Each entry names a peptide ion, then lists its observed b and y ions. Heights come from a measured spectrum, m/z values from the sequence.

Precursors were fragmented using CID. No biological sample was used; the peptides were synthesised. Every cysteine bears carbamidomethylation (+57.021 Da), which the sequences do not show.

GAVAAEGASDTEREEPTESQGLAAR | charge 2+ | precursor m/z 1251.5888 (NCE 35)
430.277;1[y4] 487.299;3[y5] 499.251;2[b6] 615.357;2[y6] 627.310;3[b8]
702.389;31[y7] 714.342;2[b9] 722.363;17[y13++] 786.884;2[y14++] 829.369;9[b10]
831.432;4[y8] 837.408;100[y15++] 894.922;4[y16++] 930.416;1[b11] 932.480;2[y9]
938.438;3[y17++] 973.956;4[y18++] 1002.467;69[y19++] 1029.532;73[y10] 1036.954;15[b21++]
1059.459;2[b12] 1066.988;3[y20++] 1102.507;4[y21++] 1129.014;1[b23++] 1138.025;6[y22++]
1158.575;19[y11] 1187.559;5[y23++] 1215.560;7[b13] 1287.618;13[y12] 1344.603;13[b14]
1443.719;9[y13] 1473.645;39[b15] 1671.746;2[b17] 1673.809;8[y15] 1800.788;16[b18]
1887.820;1[b19]

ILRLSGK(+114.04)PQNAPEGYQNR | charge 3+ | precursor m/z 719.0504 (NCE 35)
227.175;1[b2] 289.162;2[y2] 383.277;6[b3] 417.220;3[y3] 432.204;15[y7++]
441.780;5[b7++] 467.723;5[y8++] 490.306;2[b8++] 496.361;4[b4] 554.335;11[b9++]
580.284;3[y4] 583.393;9[b5] 588.773;2[y10++] 611.357;14[b10++] 637.305;72[y5]
640.414;6[b6] 646.875;53[b11++] 695.402;2[b12++] 758.369;2[y12++] 759.923;4[b13++]
766.348;4[y6] 788.434;2[b14++] 830.395;1[y14++] 863.401;100[y7] 869.965;4[b15++]
882.552;38[b7] 886.937;2[y15++] 934.438;17[y8] 964.988;2[y16++] 991.016;1[b17++]
1048.481;10[y9] 1107.663;1[b9] 1221.706;1[b10] 1273.592;3[y11] 1292.743;5[b11]

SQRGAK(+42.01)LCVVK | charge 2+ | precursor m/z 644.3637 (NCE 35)
216.098;3[b2] 246.181;21[y2] 335.685;3[b6++] 345.250;10[y3] 372.199;11[b3]
392.227;12[b7++] 429.220;3[b4] 430.257;1[y7++] 458.768;15[y8++] 472.243;29[b8++]
500.258;10[b5] 505.280;23[y4] 521.777;28[b9++] 536.818;15[y9++] 571.311;12[b10++]
600.848;11[y10++] 618.364;17[y5] 670.363;29[b6] 783.447;47[b7] 788.470;7[y6]
859.507;5[y7] 916.528;24[y8] 943.478;30[b8] 1042.546;89[b9] 1072.630;2[y9]
1141.615;100[b10]

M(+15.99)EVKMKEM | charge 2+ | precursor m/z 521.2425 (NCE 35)
150.058;5[y1] 277.085;39[b2] 279.101;12[y2] 376.154;49[b3] 382.196;17[b6++]
383.204;20[y6++] 407.196;27[y3] 446.717;100[b7++] 447.725;46[y7++] 504.249;47[b4]
538.236;24[y4] 635.289;24[b5] 666.331;56[y5] 763.384;49[b6] 765.400;58[y6]
892.427;12[b7] 894.442;7[y7]

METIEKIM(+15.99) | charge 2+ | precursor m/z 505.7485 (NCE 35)
166.053;17[y1] 261.090;49[b2] 279.137;10[y2] 325.183;2[y5++] 362.138;16[b3]
366.683;16[b6++] 375.707;8[y6++] 407.232;13[y3] 423.225;5[b7++] 440.228;12[y7++]
475.222;8[b4] 536.275;42[y4] 604.265;5[b5] 649.359;26[y5] 732.360;12[b6]
750.407;100[y6] 845.444;32[b7] 879.449;8[y7]

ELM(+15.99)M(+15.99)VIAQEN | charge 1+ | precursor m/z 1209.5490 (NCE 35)
390.162;2[y3] 461.199;2[y4] 537.205;2[b4] 574.283;9[y5] 636.273;24[b5]
673.352;4[y6] 749.357;49[b6] 820.394;44[b7] 948.453;53[b8] 967.422;6[y8]
1077.495;100[b9]

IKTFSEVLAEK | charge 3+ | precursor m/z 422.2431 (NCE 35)
147.113;5[y1] 174.100;1[y3++] 230.642;19[y4++] 242.186;5[b2] 276.155;6[y2]
280.176;23[y5++] 289.171;4[b5++] 343.234;2[b3] 344.697;11[y6++] 347.193;59[y3]
353.692;30[b6++] 388.213;7[y7++] 403.226;52[b7++] 460.277;100[y4] 490.302;5[b4]
495.287;2[b9++] 512.271;12[y9++] 559.345;42[y5] 559.808;13[b10++] 576.319;50[y10++]
577.334;8[b5] 688.388;7[y6] 706.377;28[b6] 775.420;5[y7] 805.445;16[b7]

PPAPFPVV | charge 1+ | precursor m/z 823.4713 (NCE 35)
266.150;14[b3] 314.207;78[y3] 363.203;10[b4] 461.276;17[y4] 510.271;83[b5]
558.329;93[y5] 607.324;6[b6] 629.366;19[y6] 706.392;100[b7] 726.419;33[y7]